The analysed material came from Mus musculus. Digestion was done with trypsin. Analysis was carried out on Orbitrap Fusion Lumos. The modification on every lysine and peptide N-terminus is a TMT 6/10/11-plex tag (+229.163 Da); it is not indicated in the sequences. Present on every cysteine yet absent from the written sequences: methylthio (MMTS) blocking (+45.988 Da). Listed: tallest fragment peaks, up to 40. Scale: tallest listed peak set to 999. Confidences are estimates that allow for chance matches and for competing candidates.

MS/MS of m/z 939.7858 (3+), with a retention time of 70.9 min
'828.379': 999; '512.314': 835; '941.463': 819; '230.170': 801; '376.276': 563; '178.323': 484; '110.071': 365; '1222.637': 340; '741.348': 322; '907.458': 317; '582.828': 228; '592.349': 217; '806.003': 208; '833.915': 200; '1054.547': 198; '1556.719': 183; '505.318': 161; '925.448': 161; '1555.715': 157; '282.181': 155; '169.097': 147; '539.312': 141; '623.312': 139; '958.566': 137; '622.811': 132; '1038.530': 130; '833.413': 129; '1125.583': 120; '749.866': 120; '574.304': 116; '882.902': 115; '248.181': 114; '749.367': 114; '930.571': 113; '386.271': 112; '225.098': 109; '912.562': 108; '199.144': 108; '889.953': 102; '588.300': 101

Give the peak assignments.
376.28  y1 +K
505.32  y2 +E
592.35  y3 +S
741.35  y4 +C
828.38  y5 +S
941.46  y6 +I
1054.55  y7 +I
1125.58  y8 +A
1222.64  y9 +P
1555.72  y12 +PSC
386.27  b1 +R
925.45  b6
1038.53  b7 +L
588.30  b8++ +H
512.31  b3-H3PO4
539.31  b8-H3PO4++
582.83  b9-H3PO4++
622.81  b9-H2O++
749.37  b12-H3PO4++
833.41  b14-H3PO4++
889.95  b15-H3PO4++
169.10  int. PA
225.10  int. HS
282.18  int. PAI
110.07  H immonium
230.17  whole tag
623.31  b9-H2O++ 13C
749.87  b12-H3PO4++ 13C
833.92  b14-H3PO4++ 13C
1556.72  y12 13C

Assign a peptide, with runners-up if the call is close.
{"RGS(ph)PAFLHSPSCPAIISCSEK": "confident"}

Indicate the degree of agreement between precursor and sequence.
A theoretical m/z of 939.7836 puts the error at +2.4 ppm.